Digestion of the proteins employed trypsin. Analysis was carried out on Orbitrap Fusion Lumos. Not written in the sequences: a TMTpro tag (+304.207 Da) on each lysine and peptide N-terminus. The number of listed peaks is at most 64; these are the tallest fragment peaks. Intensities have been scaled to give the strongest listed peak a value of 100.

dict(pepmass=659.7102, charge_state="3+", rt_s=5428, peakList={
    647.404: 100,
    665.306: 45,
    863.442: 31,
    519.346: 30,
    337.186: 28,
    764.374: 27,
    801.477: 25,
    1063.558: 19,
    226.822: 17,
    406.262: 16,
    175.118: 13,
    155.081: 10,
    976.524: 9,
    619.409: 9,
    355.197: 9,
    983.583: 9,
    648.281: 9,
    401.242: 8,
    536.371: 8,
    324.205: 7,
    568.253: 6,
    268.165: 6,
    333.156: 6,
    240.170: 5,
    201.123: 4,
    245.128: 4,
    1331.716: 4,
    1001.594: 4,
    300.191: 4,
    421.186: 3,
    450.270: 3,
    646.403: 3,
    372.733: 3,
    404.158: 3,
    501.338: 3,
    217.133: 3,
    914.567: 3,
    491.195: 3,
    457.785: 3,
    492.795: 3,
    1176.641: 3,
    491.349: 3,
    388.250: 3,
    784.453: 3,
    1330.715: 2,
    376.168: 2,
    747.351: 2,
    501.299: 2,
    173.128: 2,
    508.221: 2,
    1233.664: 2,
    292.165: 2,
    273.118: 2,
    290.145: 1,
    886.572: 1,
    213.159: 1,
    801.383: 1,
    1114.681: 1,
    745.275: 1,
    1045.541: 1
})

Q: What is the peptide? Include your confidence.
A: TLQPGLSLVVPFMDR
Match confidence: 99%

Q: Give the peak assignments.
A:
PG internal: 155.081
LS-CO internal: 173.128
y1: 175.118
LS internal: 201.123
LV internal: 213.159
PF-CO internal: 217.133
PF internal: 245.128
PGL internal: 268.165
y2-NH3: 273.118
y2: 290.145
SLV internal: 300.191
y5 2+: 333.156
PGLS internal: 355.197
PFM internal: 376.168
y3-NH3: 404.158
b1: 406.262
y3: 421.186
PFMD internal: 491.195
a2: 491.349
b2-H2O: 501.338
b2: 519.346
y4: 568.253
a3: 619.409
b3: 647.404
y5-NH3: 648.281
y5: 665.306
y6-NH3: 747.351
y6: 764.374
b5-NH3: 784.453
b5: 801.477
y7: 863.442
a6: 886.572
b6: 914.567
y8: 976.524
b7-H2O: 983.583
b7: 1001.594
y9-H2O: 1045.541
y9: 1063.558
b8: 1114.681
y10: 1176.641
y11: 1233.664
y12: 1330.715

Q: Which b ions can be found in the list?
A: b1, b2, b3, b5, b6, b7 and b8.